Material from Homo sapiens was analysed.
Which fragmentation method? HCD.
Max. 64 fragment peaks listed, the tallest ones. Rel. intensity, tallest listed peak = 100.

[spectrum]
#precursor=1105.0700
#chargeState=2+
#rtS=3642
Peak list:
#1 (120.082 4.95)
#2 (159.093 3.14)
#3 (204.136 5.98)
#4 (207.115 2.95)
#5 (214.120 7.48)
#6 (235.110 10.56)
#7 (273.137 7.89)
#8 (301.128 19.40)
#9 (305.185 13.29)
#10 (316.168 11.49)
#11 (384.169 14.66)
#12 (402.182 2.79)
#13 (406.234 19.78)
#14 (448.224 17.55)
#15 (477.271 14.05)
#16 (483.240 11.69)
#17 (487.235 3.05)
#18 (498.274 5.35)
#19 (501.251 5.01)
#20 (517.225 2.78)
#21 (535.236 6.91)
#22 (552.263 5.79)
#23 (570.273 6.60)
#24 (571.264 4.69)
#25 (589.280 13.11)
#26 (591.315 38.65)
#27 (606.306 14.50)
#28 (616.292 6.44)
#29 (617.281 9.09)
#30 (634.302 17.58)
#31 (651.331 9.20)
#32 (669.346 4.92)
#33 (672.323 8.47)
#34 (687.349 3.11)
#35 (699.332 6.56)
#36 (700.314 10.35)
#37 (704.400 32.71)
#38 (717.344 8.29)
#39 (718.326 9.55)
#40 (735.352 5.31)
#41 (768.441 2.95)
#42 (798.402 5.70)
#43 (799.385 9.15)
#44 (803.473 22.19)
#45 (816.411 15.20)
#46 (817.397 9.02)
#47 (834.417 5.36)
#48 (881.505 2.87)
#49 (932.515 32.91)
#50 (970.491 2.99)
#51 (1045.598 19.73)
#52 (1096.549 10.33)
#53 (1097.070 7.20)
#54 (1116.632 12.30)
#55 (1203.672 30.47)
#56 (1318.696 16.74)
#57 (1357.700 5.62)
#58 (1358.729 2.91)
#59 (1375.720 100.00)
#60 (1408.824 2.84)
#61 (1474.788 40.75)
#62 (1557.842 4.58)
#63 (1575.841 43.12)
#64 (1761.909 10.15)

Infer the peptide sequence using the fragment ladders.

The precursor has m/z 1105.0700 and charge 2+, which gives a neutral mass of 2208.125 Da.

y series, C-terminal residue first, counted from water plus a proton (19.018):
y2 204.136: +185.118 = a gap (could be G + K, in either order)
y3 305.185: +101.049 = T
y4 406.234: +101.049 = T
y5 477.271: +71.037 = A
y6 591.315: +114.044 = N
y7 704.400: +113.085 = L/I
y8 803.473: +99.073 = V
y9 932.515: +129.042 = E
y10 1045.598: +113.083 = L/I
y11 1116.632: +71.034 = A
y12 1203.672: +87.040 = S
y13 1318.696: +115.024 = D
y14 1375.720: +57.024 = G
y15 1474.788: +99.068 = V
y16 1575.841: +101.053 = T
y17 1761.909: +186.068 = W
Between the last y ion and the whole peptide (MH+): 447.22 = a gap, not read here

b ladder (N-terminus first), start = proton (1.007):
b2 235.110: +234.103 = a gap (could be A + Y, or F + S, or H + P, in either order)
b4 448.224: +213.114 = a gap (could be G + R, or N + V, in either order)
b5 634.302: +186.078 = W
b6 735.352: +101.050 = T
b7 834.417: +99.065 = V

Partial sequence: [234.103][213.114]WTVGDSALEVLNATT[185.118]. Read L as L or I.

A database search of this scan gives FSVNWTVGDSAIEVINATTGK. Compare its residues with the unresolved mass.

The gap of 234.103 is FS, calculated 234.100.
The gap of 213.114 is VN, calculated 213.111.
The gap of 185.118 is GK, calculated 185.116.
Peptide mass: 2208.106 Da (calculated).

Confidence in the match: almost certain, 99%
Ion assignments: 204.136 y2 | 305.185 y3 | 406.234 y4 | 477.271 y5 | 591.315 y6 | 704.400 y7 | 803.473 y8 | 932.515 y9 | 1045.598 y10 | 1116.632 y11 | 1203.672 y12 | 1318.696 y13 | 1375.720 y14 | 1474.788 y15 | 1575.841 y16 | 1761.909 y17 | 235.110 b2 | 448.224 b4 | 634.302 b5 | 735.352 b6 | 834.417 b7 | 1357.700 y14-H2O | 316.168 b3-H2O | 616.292 b5-H2O | 617.281 b5-NH3 | 717.344 b6-H2O | 718.326 b6-NH3 | 816.411 b7-H2O | 817.397 b7-NH3 | 207.115 a2 | 606.306 a5 | 1096.549 p-NH3++ | 214.120 internal VN | 384.169 internal NWT-H2O | 402.182 internal NWT | 487.235 internal SVNW | 501.251 internal VNWT | 120.082 immonium F | 159.093 immonium W